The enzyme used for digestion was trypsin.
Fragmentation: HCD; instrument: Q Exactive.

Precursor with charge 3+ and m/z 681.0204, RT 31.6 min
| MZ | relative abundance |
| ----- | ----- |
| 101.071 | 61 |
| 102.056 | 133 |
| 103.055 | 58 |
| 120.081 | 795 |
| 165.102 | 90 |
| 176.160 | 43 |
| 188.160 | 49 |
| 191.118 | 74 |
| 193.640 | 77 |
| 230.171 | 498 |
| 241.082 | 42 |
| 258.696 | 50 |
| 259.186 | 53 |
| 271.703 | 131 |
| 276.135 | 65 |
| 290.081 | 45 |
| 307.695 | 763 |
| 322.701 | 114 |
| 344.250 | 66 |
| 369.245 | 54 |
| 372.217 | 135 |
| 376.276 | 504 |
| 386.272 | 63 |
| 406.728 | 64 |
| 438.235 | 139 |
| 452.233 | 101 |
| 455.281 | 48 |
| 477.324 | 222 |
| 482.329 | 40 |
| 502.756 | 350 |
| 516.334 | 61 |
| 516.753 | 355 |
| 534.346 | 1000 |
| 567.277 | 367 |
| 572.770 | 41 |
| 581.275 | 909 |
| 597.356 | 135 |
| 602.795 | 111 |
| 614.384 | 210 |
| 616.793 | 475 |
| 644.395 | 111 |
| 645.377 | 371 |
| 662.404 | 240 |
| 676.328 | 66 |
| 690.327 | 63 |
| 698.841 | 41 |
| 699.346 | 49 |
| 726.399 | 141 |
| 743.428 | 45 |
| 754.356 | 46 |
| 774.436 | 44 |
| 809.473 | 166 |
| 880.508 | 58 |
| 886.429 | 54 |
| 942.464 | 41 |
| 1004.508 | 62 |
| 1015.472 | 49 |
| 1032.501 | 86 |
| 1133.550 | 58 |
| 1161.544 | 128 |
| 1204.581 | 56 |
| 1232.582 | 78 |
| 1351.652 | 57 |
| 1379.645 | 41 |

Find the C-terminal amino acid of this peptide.
Lysine [K].

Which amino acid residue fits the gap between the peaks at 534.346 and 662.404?
The residue mass of glutamine (Q) is 128.059, which matches the gap of 128.058.

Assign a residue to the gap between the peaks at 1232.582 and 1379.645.
Subtraction gives 147.063, which matches the residue mass of phenylalanine (F) (147.068).

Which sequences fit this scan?
[+229.1629]-RLDEC[+57.0215]EEAFQGTK[+229.1629] (99%)

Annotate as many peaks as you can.
534.35 y3, 581.28 b7^2, 120.08 Imm-F, 307.70 b3^2, 376.28 y1, 230.17 cleaved tag, 616.79 b8^2, 645.38 y4-NH3, 516.75 b6^2, 662.40 y4, 477.32 y2, 614.38 b3, 809.47 y5, 726.40 b4-NH3, 597.36 b3-NH3, 372.22 b4^2, 102.06 Imm-E, 1161.54 b7, 322.70 y4-H2O^2, 644.40 y4-H2O, 452.23 b5^2, 1032.50 b6, 1232.58 b8, 193.64 b1^2, 276.14 int(FQ), 690.33 b9^2, 386.27 b1, 1004.51 a6, 516.33 y3-H2O, 101.07 Imm-Q, 880.51 y6, 1133.55 a7, 1351.65 a9, 1204.58 a8, 886.43 b5-NH3, 1015.47 b6-NH3, 754.36 b10^2, 743.43 b4, 290.08 int(EC[+57.0215]), 1379.65 b9, 482.33 b2-NH3

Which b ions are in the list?
b1, b3, b4, b5, b6, b7, b8, b9 and b10.

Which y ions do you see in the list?
y1, y2, y3, y4, y5 and y6.

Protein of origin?
Proteasome activator complex subunit 3 (Psme3, P61290), residues 88 to 100.

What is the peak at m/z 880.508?
The ion y6 accounts for m/z 880.508: the last 6 residues (AFQGTK), charge 1+.